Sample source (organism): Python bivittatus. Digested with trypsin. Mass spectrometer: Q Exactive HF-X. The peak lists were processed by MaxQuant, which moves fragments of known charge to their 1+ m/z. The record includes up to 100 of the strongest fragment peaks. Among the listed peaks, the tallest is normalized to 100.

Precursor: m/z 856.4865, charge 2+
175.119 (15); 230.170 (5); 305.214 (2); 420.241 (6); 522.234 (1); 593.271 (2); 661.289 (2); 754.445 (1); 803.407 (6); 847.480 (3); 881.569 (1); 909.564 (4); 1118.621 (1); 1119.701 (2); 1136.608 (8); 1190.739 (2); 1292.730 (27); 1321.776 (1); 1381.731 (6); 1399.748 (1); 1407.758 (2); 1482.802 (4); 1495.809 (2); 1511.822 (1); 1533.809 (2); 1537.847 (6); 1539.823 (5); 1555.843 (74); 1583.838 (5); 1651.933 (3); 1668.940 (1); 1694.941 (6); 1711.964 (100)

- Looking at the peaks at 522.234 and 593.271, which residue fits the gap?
  The gap amounts to 71.037; the matching residue is alanine (A) at residue mass 71.037.

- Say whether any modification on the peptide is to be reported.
  Yes: a TMTpro tag on the N-terminus and a TMTpro tag on K3.

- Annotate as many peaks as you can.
  * 175.119 = y1+
* 305.214 = intact tag
* 420.241 = b1+
* 522.234 = y4+
* 593.271 = y5+
* 803.407 = y7+
* 847.480 = prec-H2O++
* 881.569 = a3+
* 909.564 = b3+
* 1119.701 = b5+
* 1190.739 = b6+
* 1292.730 = y9+
* 1321.776 = b7+
* 1537.847 = b9+
* 1711.964 = prec+

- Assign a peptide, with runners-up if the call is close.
  * [+304.2071]-DGK[+304.2071]PLAMTDR	secure

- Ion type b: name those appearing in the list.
  b1, b3, b5, b6, b7 and b9.

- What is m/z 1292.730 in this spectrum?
  m/z: 1292.730 | Ion: y9+ | Description: the last 9 residues (GKPLAMTDR), charge 1+

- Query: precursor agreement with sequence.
  A theoretical m/z of 856.4865 puts the error at 0.0 ppm.